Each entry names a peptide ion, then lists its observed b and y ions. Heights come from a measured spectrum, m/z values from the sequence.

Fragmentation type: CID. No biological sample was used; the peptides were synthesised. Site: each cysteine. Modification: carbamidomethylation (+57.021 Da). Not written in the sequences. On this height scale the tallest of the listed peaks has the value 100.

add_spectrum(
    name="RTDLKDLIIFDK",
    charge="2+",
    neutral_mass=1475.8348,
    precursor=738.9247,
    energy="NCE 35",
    mass_to_charge=[729.39, 665.87, 955.56, 1068.64, 409.21, 522.29, 748.46, 373.18, 1104.67, 1215.71, 614.36, 608.36, 486.27, 1330.74, 842.47, 863.49, 610.35, 262.14, 635.38, 496.29, 534.82, 478.28, 991.58, 421.74, 552.84, 660.87, 1320.74, 258.16, 365.20, 1219.69, 432.25],
    h=[100, 46, 42, 42, 29, 24, 21, 20, 19, 17, 13, 13, 12, 12, 11, 9, 9, 8, 7, 7, 6, 5, 4, 4, 3, 3, 3, 2, 1, 1, 1],
    assignment=["b(6)", "b(11)²⁺", "b(8)", "b(9)", "y(3)", "y(4)", "y(6)", "b(3)", "y(9)", "b(10)", "b(5)", "b(10)²⁺", "b(4)", "b(11)", "b(7)", "y(7)", "y(10)²⁺", "y(2)", "y(5)", "y(8)²⁺", "b(9)²⁺", "b(8)²⁺", "y(8)", "b(7)²⁺", "y(9)²⁺", "y(11)²⁺", "y(11)", "b(2)", "b(6)²⁺", "y(10)", "y(7)²⁺"]
)

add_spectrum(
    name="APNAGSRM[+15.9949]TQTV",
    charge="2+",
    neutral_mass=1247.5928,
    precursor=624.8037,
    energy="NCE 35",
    mass_to_charge=[566.26, 515.74, 589.29, 895.43, 1030.47, 966.47, 498.23, 354.18, 902.41, 219.13, 1080.51, 540.76, 451.71, 838.41, 283.14, 751.38, 801.37, 483.74, 654.33, 448.22, 448.24, 595.28, 411.20, 347.19, 401.19, 419.71, 376.19, 1131.52],
    h=[100, 68, 66, 53, 38, 26, 20, 19, 19, 16, 16, 14, 14, 13, 13, 10, 9, 9, 7, 6, 6, 6, 6, 4, 2, 1, 1, 1],
    assignment=["b(11)²⁺", "b(10)²⁺", "y(11)²⁺", "y(8)", "b(10)", "y(9)", "b(6)", "b(4)", "b(9)", "y(2)", "y(10)", "y(10)²⁺", "b(9)²⁺", "y(7)", "b(3)", "y(6)", "b(8)", "y(9)²⁺", "b(7)", "y(8)²⁺", "y(4)", "y(5)", "b(5)", "y(3)", "b(8)²⁺", "y(7)²⁺", "y(6)²⁺", "b(11)"]
)

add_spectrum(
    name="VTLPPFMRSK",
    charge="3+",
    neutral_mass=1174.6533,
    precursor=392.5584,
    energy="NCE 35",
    mass_to_charge=[488.28, 431.73, 538.80, 201.12, 383.21, 765.41, 314.21, 521.29, 515.28, 862.46, 147.11, 508.31, 668.35, 261.15, 411.26, 334.68, 655.38, 234.14, 786.42],
    h=[100, 49, 35, 17, 4, 2, 1, 1, 1, 1, 1, 1, 1, 1, 1, 1, 1, 1, 1],
    assignment=["y(8)²⁺", "y(7)²⁺", "y(9)²⁺", "b(2)", "y(6)²⁺", "y(6)", "b(3)", "y(4)", "b(9)²⁺", "y(7)", "y(1)", "b(5)", "y(5)", "y(4)²⁺", "b(4)", "y(5)²⁺", "b(6)", "y(2)", "b(7)"]
)

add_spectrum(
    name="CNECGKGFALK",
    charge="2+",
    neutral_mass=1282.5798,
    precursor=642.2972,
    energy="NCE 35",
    mass_to_charge=[535.32, 880.47, 1137.48, 1009.51, 720.44, 569.24, 404.12, 1024.40, 953.36, 562.28, 331.23, 275.08, 564.15, 621.18, 478.30, 260.20, 505.26, 512.70, 749.27, 663.42, 440.74, 806.29, 1123.56, 332.21, 268.17, 360.72, 477.18, 375.14],
    h=[100, 93, 79, 68, 56, 54, 46, 45, 35, 34, 27, 26, 24, 21, 21, 21, 19, 18, 17, 12, 10, 8, 5, 4, 3, 3, 3, 1],
    assignment=["y(5)", "y(8)", "b(10)", "y(9)", "y(7)", "b(10)²⁺", "b(3)", "b(9)", "b(8)", "y(10)²⁺", "y(3)", "b(2)", "b(4)", "b(5)", "y(4)", "y(2)", "y(9)²⁺", "b(9)²⁺", "b(6)", "y(6)", "y(8)²⁺", "b(7)", "y(10)", "y(6)²⁺", "y(5)²⁺", "y(7)²⁺", "b(8)²⁺", "b(6)²⁺"]
)